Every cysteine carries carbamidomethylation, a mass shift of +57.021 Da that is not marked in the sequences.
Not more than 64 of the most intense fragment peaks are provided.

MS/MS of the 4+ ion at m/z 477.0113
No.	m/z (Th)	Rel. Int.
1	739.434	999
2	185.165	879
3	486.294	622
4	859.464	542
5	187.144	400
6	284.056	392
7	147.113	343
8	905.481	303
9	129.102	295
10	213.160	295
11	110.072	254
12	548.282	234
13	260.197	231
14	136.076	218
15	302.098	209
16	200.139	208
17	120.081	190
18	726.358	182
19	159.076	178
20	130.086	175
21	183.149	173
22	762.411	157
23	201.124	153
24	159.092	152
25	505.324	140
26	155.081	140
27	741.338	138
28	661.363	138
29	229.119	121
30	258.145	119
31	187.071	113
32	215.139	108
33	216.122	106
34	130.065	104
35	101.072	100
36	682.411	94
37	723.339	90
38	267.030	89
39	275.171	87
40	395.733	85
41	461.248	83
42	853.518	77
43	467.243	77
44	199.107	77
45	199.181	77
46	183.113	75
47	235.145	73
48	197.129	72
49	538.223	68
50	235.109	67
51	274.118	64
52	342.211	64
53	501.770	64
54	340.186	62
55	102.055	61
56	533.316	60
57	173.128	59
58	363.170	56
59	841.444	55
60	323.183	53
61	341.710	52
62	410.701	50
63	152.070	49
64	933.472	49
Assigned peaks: 147.11 = y1+ | 275.17 = y2+ | 461.25 = y3+ | 548.28 = y4+ | 661.36 = y5+ | 762.41 = y6+ | 859.46 = y7+ | 229.12 = b2+ | 933.47 = b9+ | 467.24 = b9++ | 129.10 = y1-H2O+ | 130.09 = y1-NH3+ | 258.15 = y2-NH3+ | 841.44 = y7-H2O+ | 201.12 = a2+ | 905.48 = a9+ | 302.10 = internal-DAD | 323.18 = internal-HGK | 101.07 = imm(Q) | 110.07 = imm(H) | 159.09 = imm(W)
Ranking:
* IDADVHGKPIPTISWQK (almost certain, 99%)
Modified residues: none; Molecular formula: C87H137N23O25; Calculated monoisotopic mass: 1904.0156 Da; Intensity explained: 33%; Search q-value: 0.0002; From protein: Titin isoform X1 (ttn.1, A0AC58GHJ4); Precursor neutral mass: 1904.016 Da; Order taken from the database: I1-D2, A3-P9

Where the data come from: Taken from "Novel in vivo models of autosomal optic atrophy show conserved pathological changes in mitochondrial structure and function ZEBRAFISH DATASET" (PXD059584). Species sampled: Danio rerio. Conditions of this sample: material: larval heads. The proteins underwent trypsin digestion. These spectra were measured on Q Exactive. Processing: isotope clusters collapsed and converted to charge 1; other peaks left as measured.